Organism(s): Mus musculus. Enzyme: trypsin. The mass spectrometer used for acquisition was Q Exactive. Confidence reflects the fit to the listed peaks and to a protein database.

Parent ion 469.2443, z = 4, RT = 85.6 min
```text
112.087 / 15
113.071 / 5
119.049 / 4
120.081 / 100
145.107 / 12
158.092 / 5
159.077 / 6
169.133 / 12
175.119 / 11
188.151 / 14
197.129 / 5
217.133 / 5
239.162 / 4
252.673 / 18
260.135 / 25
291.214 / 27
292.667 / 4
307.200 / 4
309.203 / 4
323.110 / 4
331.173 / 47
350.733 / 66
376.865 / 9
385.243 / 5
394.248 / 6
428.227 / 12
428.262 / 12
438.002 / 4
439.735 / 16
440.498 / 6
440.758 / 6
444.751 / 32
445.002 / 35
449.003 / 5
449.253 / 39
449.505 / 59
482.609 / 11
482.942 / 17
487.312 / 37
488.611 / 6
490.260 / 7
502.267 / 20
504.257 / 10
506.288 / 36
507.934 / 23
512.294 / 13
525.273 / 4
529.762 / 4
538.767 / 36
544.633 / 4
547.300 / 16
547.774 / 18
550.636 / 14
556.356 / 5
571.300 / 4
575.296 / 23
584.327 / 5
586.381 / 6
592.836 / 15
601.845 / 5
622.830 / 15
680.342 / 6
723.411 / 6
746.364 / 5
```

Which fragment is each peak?
120.081 [immonium F] | 350.733 [y5++] | 331.173 [b2] | 487.312 [y3-NH3] | 538.767 [b8-H3PO4++] | 445.002 [p-H3PO4++++ isotope] | 444.751 [p-H3PO4++++] | 291.214 [y1] | 260.135 [b1] | 575.296 [b4] | 252.673 [y3++] | 439.735 [b6++] | 547.300 [a4] | 112.087 [immonium R-NH3] | 428.227 [b3] | 169.133 [internal-PV-CO] | 504.257 [b7++] | 723.411 [y11-H3PO4++] | 586.381 [y4-NH3] | 385.243 [y6-H3PO4++] | 197.129 [internal-PV]

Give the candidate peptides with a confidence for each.
[+144.1021]-DAPFFRES[+79.9663]PVGRK[+144.1021] - confident

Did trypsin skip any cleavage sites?
The missed-cleavage count is 2, with no cut after R6 and R12.

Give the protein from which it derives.
Periphilin-1 (Pphln1, Q8K2H1), residues 140 to 152.

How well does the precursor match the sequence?
Against the calculated m/z of 469.2446, the error is -0.5 ppm.